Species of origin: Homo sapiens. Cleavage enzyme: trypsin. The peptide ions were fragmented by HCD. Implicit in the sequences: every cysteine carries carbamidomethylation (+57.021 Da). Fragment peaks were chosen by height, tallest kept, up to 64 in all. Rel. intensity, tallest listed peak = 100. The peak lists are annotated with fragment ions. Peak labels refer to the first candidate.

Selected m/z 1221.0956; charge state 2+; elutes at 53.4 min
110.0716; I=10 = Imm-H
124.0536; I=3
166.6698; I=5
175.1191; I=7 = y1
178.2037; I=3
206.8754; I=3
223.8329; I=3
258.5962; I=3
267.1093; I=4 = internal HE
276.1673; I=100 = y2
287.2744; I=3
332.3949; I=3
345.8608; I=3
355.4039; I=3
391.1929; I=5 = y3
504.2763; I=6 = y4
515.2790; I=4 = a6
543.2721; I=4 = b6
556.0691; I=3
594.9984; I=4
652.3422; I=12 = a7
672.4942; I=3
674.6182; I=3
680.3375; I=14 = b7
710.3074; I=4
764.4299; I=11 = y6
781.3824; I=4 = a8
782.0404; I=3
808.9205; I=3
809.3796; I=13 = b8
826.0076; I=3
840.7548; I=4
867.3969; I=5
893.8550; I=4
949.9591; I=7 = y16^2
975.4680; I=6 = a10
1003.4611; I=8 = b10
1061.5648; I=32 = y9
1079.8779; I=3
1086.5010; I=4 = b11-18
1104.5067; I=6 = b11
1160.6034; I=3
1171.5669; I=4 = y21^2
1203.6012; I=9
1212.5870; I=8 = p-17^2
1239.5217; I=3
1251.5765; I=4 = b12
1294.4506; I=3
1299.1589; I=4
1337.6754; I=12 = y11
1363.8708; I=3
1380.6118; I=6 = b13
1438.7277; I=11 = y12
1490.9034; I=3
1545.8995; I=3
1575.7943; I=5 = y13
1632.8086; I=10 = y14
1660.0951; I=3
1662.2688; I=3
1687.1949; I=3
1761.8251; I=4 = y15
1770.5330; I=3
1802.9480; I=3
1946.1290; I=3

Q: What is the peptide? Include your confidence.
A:
#1 VSGQ[Deamidated]GLHEGHTFEPAEFIIDTR	99%